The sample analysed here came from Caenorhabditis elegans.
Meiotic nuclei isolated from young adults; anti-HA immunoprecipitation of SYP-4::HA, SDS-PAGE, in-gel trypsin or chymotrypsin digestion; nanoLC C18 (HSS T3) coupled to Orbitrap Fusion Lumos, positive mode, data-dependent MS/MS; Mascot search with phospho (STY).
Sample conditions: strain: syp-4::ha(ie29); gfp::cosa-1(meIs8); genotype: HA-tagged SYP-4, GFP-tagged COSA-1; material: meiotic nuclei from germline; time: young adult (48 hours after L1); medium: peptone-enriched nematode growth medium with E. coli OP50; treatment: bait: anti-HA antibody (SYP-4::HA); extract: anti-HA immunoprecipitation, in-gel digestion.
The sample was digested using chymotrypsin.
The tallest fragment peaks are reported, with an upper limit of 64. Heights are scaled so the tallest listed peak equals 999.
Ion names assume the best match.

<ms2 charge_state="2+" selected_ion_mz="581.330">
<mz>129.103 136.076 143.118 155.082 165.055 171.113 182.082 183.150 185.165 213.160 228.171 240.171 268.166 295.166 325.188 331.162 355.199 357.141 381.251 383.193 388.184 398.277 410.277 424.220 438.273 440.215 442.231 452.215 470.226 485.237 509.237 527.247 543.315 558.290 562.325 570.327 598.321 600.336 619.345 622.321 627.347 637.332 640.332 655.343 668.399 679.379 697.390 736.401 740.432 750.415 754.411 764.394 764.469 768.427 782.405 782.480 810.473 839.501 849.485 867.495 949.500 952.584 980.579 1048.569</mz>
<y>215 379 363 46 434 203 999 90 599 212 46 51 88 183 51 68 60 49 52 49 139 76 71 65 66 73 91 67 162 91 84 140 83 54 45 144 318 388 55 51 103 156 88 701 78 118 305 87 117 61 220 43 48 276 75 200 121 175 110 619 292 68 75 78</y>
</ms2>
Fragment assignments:
182.082	y1
295.166	y2
562.325	y5
619.345	y6
949.500	y9
1048.569	y10
213.160	b2
543.315	b5
600.336	b6
697.390	b7
810.473	b8
867.495	b9
980.579	b10
410.277	b4-H2O
679.379	b7-H2O
849.485	b9-H2O
185.165	a2
782.480	a8
839.501	a9
952.584	a10
143.118	internal IG-CO
155.082	internal GP
171.113	internal IG
228.171	internal VK
268.166	internal GPI
325.188	internal GPIG
331.162	internal KSD
357.141	internal SDGP
381.251	internal PIGL
383.193	internal DGPI
388.184	internal KSDG
136.076	imm. Y
ID: IVKSDGPIGLY
Match confidence: 99%
Close rivals: nothing close
Modifications: none
Elemental formula: C54H88N12O16
Monoisotopic mass: 1160.6441 Da
Bonds covered: 8 of 10
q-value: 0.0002
Measured neutral mass: 1160.645 Da
Order not fixed by the main ion series: K3-D5